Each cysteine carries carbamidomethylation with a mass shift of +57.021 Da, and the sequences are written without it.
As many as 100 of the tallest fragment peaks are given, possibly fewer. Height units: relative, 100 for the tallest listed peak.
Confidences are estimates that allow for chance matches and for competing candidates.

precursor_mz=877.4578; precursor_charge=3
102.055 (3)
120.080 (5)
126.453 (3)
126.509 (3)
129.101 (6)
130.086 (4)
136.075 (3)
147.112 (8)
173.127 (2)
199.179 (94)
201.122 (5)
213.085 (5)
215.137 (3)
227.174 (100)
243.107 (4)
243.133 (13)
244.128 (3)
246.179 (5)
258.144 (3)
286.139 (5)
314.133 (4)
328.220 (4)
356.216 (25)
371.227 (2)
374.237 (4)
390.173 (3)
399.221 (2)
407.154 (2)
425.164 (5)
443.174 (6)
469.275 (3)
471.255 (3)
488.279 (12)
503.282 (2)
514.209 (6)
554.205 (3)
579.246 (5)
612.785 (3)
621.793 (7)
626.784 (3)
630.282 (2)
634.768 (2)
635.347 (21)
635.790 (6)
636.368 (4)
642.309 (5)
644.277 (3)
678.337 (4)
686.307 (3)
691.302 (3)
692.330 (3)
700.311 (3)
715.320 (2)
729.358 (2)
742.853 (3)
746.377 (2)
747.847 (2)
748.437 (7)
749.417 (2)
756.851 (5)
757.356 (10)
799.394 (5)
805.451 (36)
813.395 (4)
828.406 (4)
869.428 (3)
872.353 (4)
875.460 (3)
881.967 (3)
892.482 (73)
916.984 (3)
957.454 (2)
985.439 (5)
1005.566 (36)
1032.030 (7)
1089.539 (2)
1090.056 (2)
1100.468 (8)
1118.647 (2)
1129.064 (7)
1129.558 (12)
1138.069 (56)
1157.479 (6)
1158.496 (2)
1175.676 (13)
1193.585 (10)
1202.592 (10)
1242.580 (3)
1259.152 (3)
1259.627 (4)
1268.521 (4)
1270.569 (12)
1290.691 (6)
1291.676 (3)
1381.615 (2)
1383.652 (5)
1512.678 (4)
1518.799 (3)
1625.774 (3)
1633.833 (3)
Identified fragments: [(147.112, "y1"), (246.179, "y2"), (374.237, "y3"), (488.279, "y4"), (635.347, "y5"), (748.437, "y6"), (805.451, "y7"), (892.482, "y8"), (1005.566, "y9"), (503.282, "y9 2+"), (1118.647, "y10"), (1175.676, "y11"), (1290.691, "y12"), (1518.799, "y14"), (1633.833, "y15"), (916.984, "y17 2+"), (1032.030, "y19 2+"), (1089.539, "y20 2+"), (1138.069, "y21 2+"), (1202.592, "y22 2+"), (227.174, "b2"), (356.216, "b3"), (869.428, "b8"), (756.851, "b14 2+"), (1625.774, "b15"), (813.395, "b15 2+"), (1129.064, "b21 2+"), (129.101, "y1-H2O"), (130.086, "y1-NH3"), (471.255, "y4-NH3"), (875.460, "y8-NH3"), (1129.558, "y21-NH3 2+"), (1193.585, "y22-H2O 2+"), (747.847, "b14-H2O 2+"), (199.179, "a2"), (328.220, "a3"), (173.127, "internal LS-CO"), (201.122, "internal LS"), (213.085, "internal PD"), (215.137, "internal LE-CO"), (243.107, "internal NQ"), (243.133, "internal LE"), (244.128, "internal KD"), (258.144, "internal LSG"), (286.139, "internal LDG"), (314.133, "internal PDT"), (371.227, "internal GLLS"), (390.173, "internal FNQ"), (399.221, "internal LDGL"), (443.174, "internal EPDT"), (514.209, "internal PDTEA"), (642.309, "internal PDTEAK"), (102.055, "E immonium"), (120.080, "F immonium")]
Call: ILEPDTEAKDDLDGLLSGLFNQVK
Conf.: firm
Other candidates: -
PTMs: none
Elemental formula: C116H188N28O41
Monoisotopic mass: 2629.3487 Da
Matched intensity: 79%
Cleavages seen: 20 of 23
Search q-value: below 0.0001
Protein match: Trafficking protein particle complex subunit 13 (AXG93_2865s1020, A0A176W7Q9)
Position in protein: 222-245
Taxon: Marchantia polymorpha
Precursor neutral mass: 2629.352 Da

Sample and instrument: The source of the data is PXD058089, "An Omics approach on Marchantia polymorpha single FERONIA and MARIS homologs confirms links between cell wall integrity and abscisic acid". The analysed material came from Marchantia polymorpha. Recorded for this sample: run type: fraction series; material: thallus with rhizoids; pooled conditions: Tak-1, Tak-2, Mpfer-1, Mpmri-1; extract: strong cation exchange fractionation; fraction: SCX fraction 8. Peptides were generated by digestion with trypsin. Note that the data were acquired on Q Exactive Plus with HCD fragmentation.